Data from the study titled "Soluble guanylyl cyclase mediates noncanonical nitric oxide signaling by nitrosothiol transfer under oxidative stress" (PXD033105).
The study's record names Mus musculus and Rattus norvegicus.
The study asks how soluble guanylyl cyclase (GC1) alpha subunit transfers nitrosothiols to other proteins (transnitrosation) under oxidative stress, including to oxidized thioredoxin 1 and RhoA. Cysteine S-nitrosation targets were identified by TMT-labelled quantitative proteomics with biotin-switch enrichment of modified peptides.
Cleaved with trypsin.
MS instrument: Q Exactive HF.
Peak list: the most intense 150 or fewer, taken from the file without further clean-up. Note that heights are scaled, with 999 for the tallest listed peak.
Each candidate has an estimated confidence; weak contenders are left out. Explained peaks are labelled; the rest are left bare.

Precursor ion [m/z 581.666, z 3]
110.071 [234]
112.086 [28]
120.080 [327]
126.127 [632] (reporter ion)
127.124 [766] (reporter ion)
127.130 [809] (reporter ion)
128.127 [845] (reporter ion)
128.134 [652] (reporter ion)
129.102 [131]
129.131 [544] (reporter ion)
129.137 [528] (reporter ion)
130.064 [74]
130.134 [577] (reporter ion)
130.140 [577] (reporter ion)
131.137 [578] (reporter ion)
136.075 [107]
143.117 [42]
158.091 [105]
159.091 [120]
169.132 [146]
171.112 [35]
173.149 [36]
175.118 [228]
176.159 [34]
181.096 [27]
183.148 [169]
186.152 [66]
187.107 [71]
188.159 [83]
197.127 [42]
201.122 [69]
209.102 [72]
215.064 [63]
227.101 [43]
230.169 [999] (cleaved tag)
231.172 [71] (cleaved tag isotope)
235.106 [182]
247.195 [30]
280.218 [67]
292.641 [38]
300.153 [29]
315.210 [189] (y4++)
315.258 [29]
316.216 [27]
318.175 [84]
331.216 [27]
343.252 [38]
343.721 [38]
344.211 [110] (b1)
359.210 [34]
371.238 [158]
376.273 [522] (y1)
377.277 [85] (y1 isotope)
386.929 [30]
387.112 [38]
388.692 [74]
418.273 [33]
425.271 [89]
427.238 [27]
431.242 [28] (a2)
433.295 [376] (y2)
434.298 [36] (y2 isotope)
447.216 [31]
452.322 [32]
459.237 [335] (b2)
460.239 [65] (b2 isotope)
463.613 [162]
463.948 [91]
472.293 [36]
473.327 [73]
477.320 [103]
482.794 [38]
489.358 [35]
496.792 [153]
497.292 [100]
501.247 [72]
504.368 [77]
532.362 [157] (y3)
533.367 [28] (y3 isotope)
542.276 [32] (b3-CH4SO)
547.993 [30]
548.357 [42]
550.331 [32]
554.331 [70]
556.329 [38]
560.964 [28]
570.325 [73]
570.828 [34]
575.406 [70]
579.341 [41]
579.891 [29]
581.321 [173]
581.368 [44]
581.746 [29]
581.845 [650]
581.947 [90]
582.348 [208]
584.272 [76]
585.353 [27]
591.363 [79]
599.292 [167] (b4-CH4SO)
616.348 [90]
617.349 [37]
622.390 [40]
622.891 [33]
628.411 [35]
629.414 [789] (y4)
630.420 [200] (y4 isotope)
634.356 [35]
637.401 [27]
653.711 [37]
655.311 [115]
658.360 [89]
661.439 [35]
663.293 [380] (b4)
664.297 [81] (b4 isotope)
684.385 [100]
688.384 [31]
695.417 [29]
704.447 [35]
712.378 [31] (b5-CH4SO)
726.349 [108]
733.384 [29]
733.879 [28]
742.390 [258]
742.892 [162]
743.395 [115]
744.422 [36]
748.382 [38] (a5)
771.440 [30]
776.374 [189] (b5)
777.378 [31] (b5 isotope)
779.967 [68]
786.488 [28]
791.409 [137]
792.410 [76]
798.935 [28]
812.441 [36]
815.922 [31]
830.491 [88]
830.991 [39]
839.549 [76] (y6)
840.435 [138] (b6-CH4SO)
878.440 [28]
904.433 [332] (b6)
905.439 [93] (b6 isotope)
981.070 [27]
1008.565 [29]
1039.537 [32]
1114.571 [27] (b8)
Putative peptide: [TMT6plex]-NDM[Oxidation]GLQPLPVGK[TMT6plex] (99%)
PTMs: a TMT 6/10/11-plex tag on the N-terminus, oxidation on M3 and a TMT 6/10/11-plex tag on K12; Monoisotopic mass: 1741.9802 Da; Share of listed intensity explained: 59%; Backbone bonds with an ion: 9 of 11; Source protein: Xin actin-binding repeat-containing protein 2 (Xirp2, Q71LX6); Location: 1968-1979; Organism: Rattus norvegicus; Neutral mass: 1741.976 Da